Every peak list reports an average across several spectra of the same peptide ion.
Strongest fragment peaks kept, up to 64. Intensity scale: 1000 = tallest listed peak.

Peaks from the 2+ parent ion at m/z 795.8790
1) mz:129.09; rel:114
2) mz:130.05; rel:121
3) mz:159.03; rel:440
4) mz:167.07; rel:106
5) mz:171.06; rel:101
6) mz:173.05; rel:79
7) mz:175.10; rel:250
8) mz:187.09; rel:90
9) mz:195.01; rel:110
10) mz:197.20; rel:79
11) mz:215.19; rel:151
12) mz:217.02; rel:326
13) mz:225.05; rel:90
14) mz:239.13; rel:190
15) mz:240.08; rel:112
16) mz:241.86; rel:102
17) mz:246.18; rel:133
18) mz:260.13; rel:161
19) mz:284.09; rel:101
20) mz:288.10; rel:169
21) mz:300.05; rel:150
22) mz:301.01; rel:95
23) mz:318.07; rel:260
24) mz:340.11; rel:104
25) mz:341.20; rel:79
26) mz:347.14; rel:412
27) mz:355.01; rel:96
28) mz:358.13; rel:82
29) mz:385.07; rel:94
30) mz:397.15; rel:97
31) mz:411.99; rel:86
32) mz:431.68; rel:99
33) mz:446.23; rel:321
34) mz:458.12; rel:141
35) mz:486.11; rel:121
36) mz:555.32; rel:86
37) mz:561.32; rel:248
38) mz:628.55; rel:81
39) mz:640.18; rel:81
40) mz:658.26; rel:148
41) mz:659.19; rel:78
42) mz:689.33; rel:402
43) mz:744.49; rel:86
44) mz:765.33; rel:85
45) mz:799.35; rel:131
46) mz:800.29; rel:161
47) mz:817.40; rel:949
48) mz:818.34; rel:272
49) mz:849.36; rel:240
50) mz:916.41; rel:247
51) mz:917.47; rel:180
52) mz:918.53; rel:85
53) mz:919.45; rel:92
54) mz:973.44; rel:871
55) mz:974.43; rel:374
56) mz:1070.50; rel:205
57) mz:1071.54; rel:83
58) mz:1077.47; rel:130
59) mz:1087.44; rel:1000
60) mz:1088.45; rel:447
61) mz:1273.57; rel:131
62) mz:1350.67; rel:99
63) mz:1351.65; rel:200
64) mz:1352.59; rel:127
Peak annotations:
mz,ion
175.10,y1+ +R
246.18,y2+ +A
347.14,y3+ +T
446.23,y4+ +V
561.32,y5+ +D
689.33,y6+ +Q
817.40,y7+ +Q
916.41,y8+ +V
973.44,y9+ +G
1087.44,y10+ +N
1273.57,y11+ +W
217.02,b2+ +TD
318.07,b3+ +T
799.35,y7-H2O+
800.29,y7-NH3+
1070.50,y10-NH3+
300.05,b3-H2O+
486.11,b4-H2O+
658.26,b6-NH3+
159.03,imm W
659.19,b6-NH3+ 13C
818.34,y7+ 13C
917.47,y8+ 13C
974.43,y9+ 13C
1071.54,y10-NH3+ 13C
1088.45,y10+ 13C
ID: TDTWNGVQQDVTAR
Confidence: confident, 99%
Mods: none; Chemical formula: C66H103N21O25; Bonds covered: 12 of 13; Residues the ladder does not order: T1-D2

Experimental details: Organism: Zea mays. Fragmentation used: HCD. Fragment masses are of low resolution, good to about 0.5 m/z.